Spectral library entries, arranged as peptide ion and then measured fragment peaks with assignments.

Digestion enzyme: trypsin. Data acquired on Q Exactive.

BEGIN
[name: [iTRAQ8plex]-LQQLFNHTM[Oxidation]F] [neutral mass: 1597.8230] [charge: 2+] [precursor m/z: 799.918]
          mass/charge    relative abundance            annotation
-----------------------------------------------------------------
             1049.590                    22
             1048.612                    34                    b6
              934.555                    16                    b5
              906.562                     5                    a5
              832.008                     4
              787.491                    34                    b4
              759.510                     5
              750.393                     6
              674.413                    43                    b3
              646.418                     4                    a3
              644.360                     6
              635.349                    12              b8-NH3++
              634.852                     5              b8-H2O++
              621.348                    12
              620.852                     6
              612.346                     5
              604.353                     4
              593.339                    23                  b7++
              579.336                    15
              571.332                     6
              551.227                     7                    y4
              546.352                    30                    b2
              533.219                     5                y4-H2O
              487.233                     5
              469.218                    12
              418.292                    46                    b1
              414.167                     5                    y3
              394.246                     4
              390.300                     6                    a1
              313.121                     6                    y2
              305.210                     4            intact tag
              257.124                     4               int(QQ)
              252.108                    13               int(NH)
              249.123                     4              y2-CH4SO
              249.089                    13    int(TM[Oxidation])
              242.149                     4               int(QL)
              239.113                    15               int(HT)
              224.115                     6            int(NH-CO)
              219.193                    15
              214.053                     9
              201.182                    18
              195.088                     4
              193.108                     4
              188.150                     4
              174.131                     6
              161.111                     4
              147.107                     7
              145.109                     5
              143.101                    17
              141.102                     5
              110.071                   100                 imm H
END
Probability: 99%

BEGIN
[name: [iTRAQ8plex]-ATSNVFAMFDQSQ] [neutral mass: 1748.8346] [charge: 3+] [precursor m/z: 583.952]
          mass/charge    relative abundance            annotation
-----------------------------------------------------------------
              995.540                     9                    b7
              924.500                     7                    b6
              777.436                    45                    b5
              749.435                    13
              678.367                   100                    b4
              660.356                    14                b4-H2O
              650.371                     7                    a4
              626.360                     6
              564.326                    11                    b3
              546.315                    13                b3-H2O
              477.291                    12                    b2
              459.283                     6                b2-H2O
              451.315                     9
              418.294                     6
              411.261                     7
              394.142                     9              int(MFD)
              391.161                     6              int(FDQ)
              389.221                    13
              376.245                    49                    b1
              350.153                     8              int(FAM)
              344.157                     6                y3-H2O
              330.684                     6
              327.130                     4
              312.191                     8
              305.209                    10            intact tag
              279.115                     9               int(MF)
              269.113                     6
              263.102                    12               int(FD)
              261.099                    17
              259.093                     8
              251.121                     8            int(MF-CO)
              244.092                    11               int(DQ)
              235.108                    10            int(FD-CO)
              234.108                    25                    y2
              229.099                     6
              219.192                     9
              219.113                    14               int(FA)
              217.081                    11                y2-NH3
              216.096                    12                y2-H2O
              203.084                     9               int(AM)
              201.182                    10
              199.107                    25
              199.072                    12
              198.087                     5
              191.118                     8            int(FA-CO)
              182.081                    12
              175.119                     8
              175.090                    10            int(AM-CO)
              171.076                     7
              166.101                    13
              153.108                    10
              147.108                     7
              147.076                    43                    y1
              145.110                     6
              143.100                    10
              136.075                    14
              133.060                     4
              130.050                    43                y1-NH3
              127.087                     9
              110.071                     9
              104.053                    25                 imm M
              103.054                    12
              102.055                    10
              101.071                    22                 imm Q
END
Probability: 99%

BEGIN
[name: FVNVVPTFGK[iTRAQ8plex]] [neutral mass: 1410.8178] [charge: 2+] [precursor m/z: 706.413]
          mass/charge    relative abundance            annotation
-----------------------------------------------------------------
              952.567                    11                    y6
              853.503                    75                    y5
              835.492                     3                y5-H2O
              756.448                     7                    y4
              655.403                    16                    y3
              617.310                     3
              514.303                     4
              508.337                    22                    y2
              506.247                     3
              460.255                    27                    b4
              451.312                    13                    y1
              432.260                    25                    a4
              427.255                     3                  y5++
              415.232                     8
              367.232                     4
              361.187                   100                    b3
              346.214                     2
              341.180                     3
              328.556                     3
              313.187                    29              int(VNV)
              305.212                     2            intact tag
              301.192                     4
              296.159                     3
              285.192                     3
              247.144                    42                    b2
              221.194                     3
              219.192                     4
              219.149                    40                    a2
              214.118                    39               int(VN)
              205.189                     4
              201.182                     4
              186.124                    37            int(VN-CO)
              169.097                     4
              147.108                     3
              145.110                     2
              143.100                     4
              141.102                     4
END
Probability: 99%

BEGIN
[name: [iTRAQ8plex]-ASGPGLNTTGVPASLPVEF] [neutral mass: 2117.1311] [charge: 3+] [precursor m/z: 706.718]
          mass/charge    relative abundance            annotation
-----------------------------------------------------------------
             1259.682                    19                   b11
             1160.618                    23                   b10
              901.495                    26                    b7
              853.965                    13
              818.443                    11
              787.455                    51                    b6
              759.466                    19                    a6
              704.884                    15
              674.372                    63                    b5
              639.363                    20
              571.807                    26
              563.296                    17
              562.800                    13
              543.293                    11
              534.290                    24
              520.298                    41                    b3
              502.282                    19                b3-H2O
              501.776                    17
              493.272                    15
              492.769                    14
              491.248                    45                    y4
              463.277                    24                    b2
              451.312                    32
              426.768                    13
              394.238                     9
              376.245                    49                    b1
              369.212                    13             int(PASL)
              351.202                    24
              341.216                    14
              326.169                    56              int(PVE)
              323.208                    14
              305.206                    13
              295.128                    15                    y2
              281.124                    10
              277.117                    88                y2-H2O
              272.171                    46
              261.099                    28
              259.092                    25
              256.128                    51              int(PAS)
              242.112                     9              int(SGP)
              238.118                    86          int(PAS-H2O)
              231.112                    33
              229.117                    17
              228.133                    12
              219.192                    21
              216.097                    16
              201.182                    20
              201.123                    12
              198.087                    15
              197.128                    79
              185.091                    14
              175.119                    15
              169.133                   100
              169.097                    44
              166.086                    63                    y1
              147.107                    10
              145.110                    10
              143.100                    17
              141.102                    29
              139.086                    10
              136.075                    21
              110.071                    12
              102.055                    16                 imm E
              101.071                    10
END
Probability: 99%